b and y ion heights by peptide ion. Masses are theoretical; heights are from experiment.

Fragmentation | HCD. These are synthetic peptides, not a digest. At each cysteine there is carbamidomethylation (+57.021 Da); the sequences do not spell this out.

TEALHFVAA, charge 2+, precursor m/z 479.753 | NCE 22
161.092;73 <y2>
231.098;57 <b2>
260.160;3 <y3>
302.135;9 <b3>
350.177;16 <b6++>
399.711;31 <b7++>
407.229;2 <y4>
415.219;2 <b4>
429.229;1 <y8++>
435.229;48 <b8++>
544.288;6 <y5>
552.278;9 <b5>
657.372;9 <y6>
699.346;25 <b6>
728.409;72 <y7>
798.414;100 <b7>
857.452;7 <y8>
869.452;35 <b8>

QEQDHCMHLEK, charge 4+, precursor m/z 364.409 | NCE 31
147.113;100 <y1>
263.653;21 <y4++>
276.155;42 <y2>
318.814;30 <y7+++>
329.173;11 <y5++>
357.157;14 <y8+++>
389.239;43 <y3>
409.188;30 <y6++>
436.841;23 <b10+++>
477.718;24 <y7++>
526.298;26 <y4>
535.231;11 <y8++>
638.253;5 <b5>
657.339;11 <y5>
817.370;13 <y6>

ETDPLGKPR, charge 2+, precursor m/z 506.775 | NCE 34
175.119;4 <y1>
229.148;1 <y4++>
231.098;4 <b2>
272.172;21 <y2>
285.690;3 <y5++>
334.216;100 <y6++>
346.124;3 <b3>
391.730;15 <y7++>
400.267;7 <y3>
442.253;6 <y8++>
443.177;1 <b4>
457.288;67 <y4>
556.261;1 <b5>
570.372;24 <y5>
613.283;1 <b6>
667.425;78 <y6>
782.452;17 <y7>
883.500;2 <y8>

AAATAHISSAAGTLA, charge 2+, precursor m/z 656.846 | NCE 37
143.081;51 <b2>
203.139;68 <y2>
214.119;45 <b3>
523.262;88 <b6>
612.323;36 <b14++>
636.346;100 <b7>
723.378;31 <b8>
810.410;31 <b9>
881.448;65 <b10>
952.485;50 <b11>
1009.506;50 <b12>
1110.554;22 <b13>

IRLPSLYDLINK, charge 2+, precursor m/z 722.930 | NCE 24
147.113;26 <y1>
261.156;95 <y2>
270.192;12 <b2>
374.240;17 <y3>
383.277;6 <b3>
479.771;17 <b8++>
487.324;72 <y4>
536.313;19 <b9++>
592.856;13 <b10++>
602.351;11 <y5>
649.877;5 <b11++>
680.445;11 <b6>
765.414;5 <y6>
843.509;17 <b7>
958.536;98 <b8>
1062.583;13 <y9>
1071.620;49 <b9>
1175.667;11 <y10>
1184.704;100 <b10>
1298.747;26 <b11>

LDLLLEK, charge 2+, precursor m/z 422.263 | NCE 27
147.113;10 <y1>
229.118;41 <b2>
276.155;19 <y2>
308.207;2 <y5++>
342.202;21 <b3>
389.239;32 <y3>
455.286;7 <b4>
502.324;30 <y4>
615.408;81 <y5>
730.435;100 <y6>

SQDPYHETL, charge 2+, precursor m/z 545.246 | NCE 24
132.102;7 <y1>
216.098;66 <b2>
233.150;6 <y2>
331.125;38 <b3>
362.192;1 <y3>
380.187;2 <y6++>
429.175;2 <b7++>
437.701;1 <y7++>
479.699;16 <b8++>
499.251;8 <y4>
501.730;5 <y8++>
591.241;1 <b5>
662.314;4 <y5>
728.300;3 <b6>
759.367;64 <y6>
857.342;7 <b7>
874.394;100 <y7>
958.390;11 <b8>

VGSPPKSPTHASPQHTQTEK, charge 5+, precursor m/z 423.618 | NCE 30
147.113;100 <y1>
157.097;77 <b2>
421.874;51 <y11+++>
484.743;87 <y8++>
505.262;41 <y4>
563.778;68 <y10++>
591.967;80 <y16+++>
606.309;57 <y5>
624.318;98 <y17+++>
632.307;41 <y11++>
743.368;45 <y6>
774.874;71 <y14++>
968.480;41 <y8>

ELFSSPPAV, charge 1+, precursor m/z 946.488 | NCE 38
118.086;1 <y1>
189.123;5 <y2>
243.134;10 <b2>
286.176;61 <y3>
383.229;100 <y4>
390.202;1 <b3>
470.261;1 <y5>

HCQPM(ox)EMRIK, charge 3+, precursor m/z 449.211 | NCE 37
147.113;32 <y1>
260.197;4 <y2>
262.108;5 <b4++>
298.097;59 <b2>
416.298;15 <y3>
426.155;100 <b3>
460.738;4 <y7++>
547.338;47 <y4>
676.381;56 <y5>
823.416;4 <y6>

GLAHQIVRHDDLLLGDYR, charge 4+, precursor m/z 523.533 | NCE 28
171.113;3 <b2>
175.119;2 <y1>
227.108;1 <y3++>
242.150;1 <b3>
255.619;1 <y4++>
312.161;11 <y5++>
338.182;43 <y2>
368.703;1 <y6++>
379.209;1 <b4>
414.883;17 <b11+++>
452.577;3 <b12+++>
453.209;6 <y3>
490.272;2 <b13+++>
491.260;1 <y12+++>
506.794;1 <b9++>
507.267;2 <b5>
510.231;62 <y4>
527.967;1 <b14+++>
564.307;3 <b10++>
617.327;1 <y15+++>
620.352;1 <b6>
621.821;74 <b11++>
623.315;58 <y5>
641.006;2 <y16+++>
678.363;100 <b12++>
719.420;1 <b7>
734.905;52 <b13++>
736.399;11 <y6>
791.447;1 <b14++>
849.483;1 <y7>
875.521;1 <b8>